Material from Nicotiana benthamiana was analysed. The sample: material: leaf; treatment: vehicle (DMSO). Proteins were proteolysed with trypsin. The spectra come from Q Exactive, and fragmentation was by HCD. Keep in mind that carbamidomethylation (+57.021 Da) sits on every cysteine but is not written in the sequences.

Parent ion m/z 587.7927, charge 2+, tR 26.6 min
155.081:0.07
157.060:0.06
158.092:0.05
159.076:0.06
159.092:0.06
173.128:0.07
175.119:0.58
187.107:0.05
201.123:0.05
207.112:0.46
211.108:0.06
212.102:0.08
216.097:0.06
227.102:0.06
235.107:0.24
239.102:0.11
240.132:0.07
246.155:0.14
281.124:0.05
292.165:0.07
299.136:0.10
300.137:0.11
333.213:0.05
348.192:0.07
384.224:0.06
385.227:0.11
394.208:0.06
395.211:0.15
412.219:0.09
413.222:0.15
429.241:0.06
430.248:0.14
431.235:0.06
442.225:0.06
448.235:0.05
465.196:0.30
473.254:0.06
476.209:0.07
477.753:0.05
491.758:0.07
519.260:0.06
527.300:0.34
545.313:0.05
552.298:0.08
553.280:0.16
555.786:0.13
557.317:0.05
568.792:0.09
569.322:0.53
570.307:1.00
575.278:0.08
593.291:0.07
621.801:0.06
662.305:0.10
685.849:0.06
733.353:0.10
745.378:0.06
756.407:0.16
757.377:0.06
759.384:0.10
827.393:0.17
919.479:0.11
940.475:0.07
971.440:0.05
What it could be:
* SFIAYKPEGY - secure, 98%
Mods: none | Theoretical neutral mass: 1173.5706 Da | Precursor error: +0.2 ppm | Share of listed intensity explained: 21% | Bond coverage: 5 of 9 | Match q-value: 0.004 | Termini: one end was not made by the enzyme | Order not fixed by the main ion series: S1-F2, A4-Y5, P7-E8, G9-Y10
Identified fragments:
155.081:0.07 (?)
157.060:0.06 (?)
158.092:0.05 (?)
159.076:0.06 (?)
159.092:0.06 (?)
173.128:0.07 (?)
175.119:0.58 (?)
187.107:0.05 (?)
201.123:0.05 (?)
207.112:0.46 (a2)
211.108:0.06 (?)
212.102:0.08 (?)
216.097:0.06 (?)
227.102:0.06 (?)
235.107:0.24 (b2)
239.102:0.11 (y2)
240.132:0.07 (?)
246.155:0.14 (?)
281.124:0.05 (?)
292.165:0.07 (?)
299.136:0.10 (?)
300.137:0.11 (?)
333.213:0.05 (?)
348.192:0.07 (b3)
384.224:0.06 (?)
385.227:0.11 (?)
394.208:0.06 (?)
395.211:0.15 (?)
412.219:0.09 (internal-KPEG)
413.222:0.15 (?)
429.241:0.06 (?)
430.248:0.14 (?)
431.235:0.06 (?)
442.225:0.06 (?)
448.235:0.05 (?)
465.196:0.30 (y4)
473.254:0.06 (?)
476.209:0.07 (?)
477.753:0.05 (?)
491.758:0.07 (?)
519.260:0.06 (?)
527.300:0.34 (?)
545.313:0.05 (?)
552.298:0.08 (?)
553.280:0.16 (?)
555.786:0.13 (?)
557.317:0.05 (?)
568.792:0.09 (?)
569.322:0.53 (?)
570.307:1.00 (?)
575.278:0.08 (y5-H2O)
593.291:0.07 (y5)
621.801:0.06 (?)
662.305:0.10 (?)
685.849:0.06 (?)
733.353:0.10 (?)
745.378:0.06 (?)
756.407:0.16 (?)
757.377:0.06 (?)
759.384:0.10 (?)
827.393:0.17 (y7)
919.479:0.11 (?)
940.475:0.07 (y8)
971.440:0.05 (?)